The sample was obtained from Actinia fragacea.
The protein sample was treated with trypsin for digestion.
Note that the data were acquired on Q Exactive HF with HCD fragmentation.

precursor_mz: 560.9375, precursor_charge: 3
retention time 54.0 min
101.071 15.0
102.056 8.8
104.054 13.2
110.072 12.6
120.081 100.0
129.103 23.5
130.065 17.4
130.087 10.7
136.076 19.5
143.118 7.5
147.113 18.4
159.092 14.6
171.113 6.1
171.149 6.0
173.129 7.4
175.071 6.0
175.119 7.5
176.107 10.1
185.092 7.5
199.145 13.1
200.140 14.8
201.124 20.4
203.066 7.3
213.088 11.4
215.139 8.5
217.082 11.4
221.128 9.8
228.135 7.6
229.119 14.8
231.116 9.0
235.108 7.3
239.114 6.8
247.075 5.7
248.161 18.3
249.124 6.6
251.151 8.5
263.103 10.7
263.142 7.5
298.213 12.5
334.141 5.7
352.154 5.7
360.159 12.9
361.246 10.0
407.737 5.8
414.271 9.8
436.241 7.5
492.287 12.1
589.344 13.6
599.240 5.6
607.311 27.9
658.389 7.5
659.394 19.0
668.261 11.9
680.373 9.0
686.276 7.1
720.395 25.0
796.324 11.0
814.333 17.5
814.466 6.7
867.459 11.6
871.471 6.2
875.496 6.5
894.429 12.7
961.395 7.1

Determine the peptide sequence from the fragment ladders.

The precursor ion at m/z 560.9375 carries charge 3+, so its neutral mass is 1679.791 Da.

y ladder as read from the C-terminus, with water plus a proton (19.018) as the base:
y1 147.113: +128.095 = K
y2 248.161: +101.048 = T
y3 361.246: +113.085 = L/I
y4 492.287: +131.041 = M
y5 607.311: +115.024 = D
y6 720.395: +113.084 = L/I
y7 867.459: +147.064 = F
Whole peptide (MH+) minus the last y ion: 813.34 = an open gap

b ladder, starting at 1.007 for a proton, read from the N-terminus:
b2 203.066: +202.059 = possibly A + M, or D + S (order not shown)
b ion 599.240: +396.174 = an open gap
b ion 686.276: +87.036 = S
b ion 814.333: +128.057 = Q
b ion 961.395: +147.062 = F

Sequence with mass gaps: <202.059><396.174>SQFLDMLTK. L = Leu or Ile.

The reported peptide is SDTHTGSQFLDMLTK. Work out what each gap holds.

SD accounts for the 202.059 gap (calc. 202.059).
THTG accounts for the 396.174 gap (calc. 396.176).
Calculated mass 1679.782 Da; observed 1679.791 Da.

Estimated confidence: 0.99
Ion assignments: 147.11: y1 | 248.16: y2 | 361.25: y3 | 492.29: y4 | 607.31: y5 | 720.40: y6 | 867.46: y7 | 203.07: b2 | 599.24: b6 | 686.28: b7 | 814.33: b8 | 961.40: b9 | 129.10: y1-H2O | 130.09: y1-NH3 | 668.26: b7-H2O | 796.32: b8-H2O | 175.07: a2 | 201.12: int(LD-CO) | 215.14: int(LT) | 217.08: int(DT) | 229.12: int(LD) | 239.11: int(TH) | 247.08: int(DM) | 360.16: int(LDM) | 101.07: imm(Q) | 104.05: imm(M) | 110.07: imm(H) | 120.08: imm(F)